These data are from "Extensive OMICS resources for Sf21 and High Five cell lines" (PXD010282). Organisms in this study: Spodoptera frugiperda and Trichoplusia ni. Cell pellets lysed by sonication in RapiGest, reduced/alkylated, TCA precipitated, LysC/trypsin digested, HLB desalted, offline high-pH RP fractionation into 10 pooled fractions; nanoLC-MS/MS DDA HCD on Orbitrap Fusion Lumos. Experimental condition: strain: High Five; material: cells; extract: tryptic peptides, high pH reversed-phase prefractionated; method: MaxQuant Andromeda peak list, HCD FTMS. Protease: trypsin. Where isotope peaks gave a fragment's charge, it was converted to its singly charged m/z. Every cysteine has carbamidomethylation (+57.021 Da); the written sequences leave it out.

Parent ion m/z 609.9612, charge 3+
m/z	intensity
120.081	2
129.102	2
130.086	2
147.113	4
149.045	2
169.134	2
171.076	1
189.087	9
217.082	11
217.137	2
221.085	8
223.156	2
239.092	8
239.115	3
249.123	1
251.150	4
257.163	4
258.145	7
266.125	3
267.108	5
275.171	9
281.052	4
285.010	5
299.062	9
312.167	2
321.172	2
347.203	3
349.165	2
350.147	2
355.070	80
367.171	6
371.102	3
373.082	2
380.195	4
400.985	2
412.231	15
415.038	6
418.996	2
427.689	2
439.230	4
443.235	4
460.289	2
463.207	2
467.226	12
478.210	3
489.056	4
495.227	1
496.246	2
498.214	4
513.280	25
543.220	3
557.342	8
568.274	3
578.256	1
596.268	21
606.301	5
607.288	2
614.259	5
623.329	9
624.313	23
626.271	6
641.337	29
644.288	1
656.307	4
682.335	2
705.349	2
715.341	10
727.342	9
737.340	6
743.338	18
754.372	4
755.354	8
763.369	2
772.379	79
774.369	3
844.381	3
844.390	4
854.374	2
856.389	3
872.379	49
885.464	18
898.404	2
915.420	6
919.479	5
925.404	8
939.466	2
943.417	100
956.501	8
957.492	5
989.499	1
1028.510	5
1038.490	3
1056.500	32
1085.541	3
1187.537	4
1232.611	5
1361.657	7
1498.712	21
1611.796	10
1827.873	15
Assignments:
120.081 → F immonium
129.102 → y1-H2O
130.086 → y1-NH3
147.113 → y1
189.087 → a2
217.082 → b2
223.156 → internal-LH-CO
239.115 → internal-TH
251.150 → internal-LH
257.163 → y2-H2O
258.145 → y2-NH3
266.125 → internal-HQ
267.108 → internal-HE
275.171 → y2
312.167 → y5-H2O++
321.172 → y5++
349.165 → internal-QTH-H2O
367.171 → internal-QTH
380.195 → internal-ELH
412.231 → y3
427.689 → b7-H2O++
439.230 → a4
443.235 → y7++
463.207 → b8-H2O++
467.226 → b4
498.214 → internal-MQTH
513.280 → y4
543.220 → internal-HEFE
568.274 → a5
578.256 → b5-H2O
596.268 → b5
623.329 → y5-H2O
624.313 → y5-NH3
641.337 → y5
715.341 → a6
743.338 → b6
754.372 → y6-H2O
755.354 → y6-NH3
772.379 → y6
844.381 → a7
854.374 → b7-H2O
872.379 → b7
885.464 → y7
915.420 → a8
925.404 → b8-H2O
939.466 → y8-NH3
943.417 → b8
956.501 → y8
1028.510 → a9
1038.490 → b9-H2O
1056.500 → b9
1085.541 → y9
1187.537 → b10
1232.611 → y10
1361.657 → y11
1498.712 → y12
1611.796 → y13
1827.873 → parent
Best candidate: SELHEFEALMQTHQK
Assignment confidence: firm
Calculated mass: 1826.8621 Da; Precursor error: -0.2 ppm; Backbone bonds with an ion: 13 of 14; Precursor neutral mass: 1826.862 Da; Order not shown by the fragments: S1-E2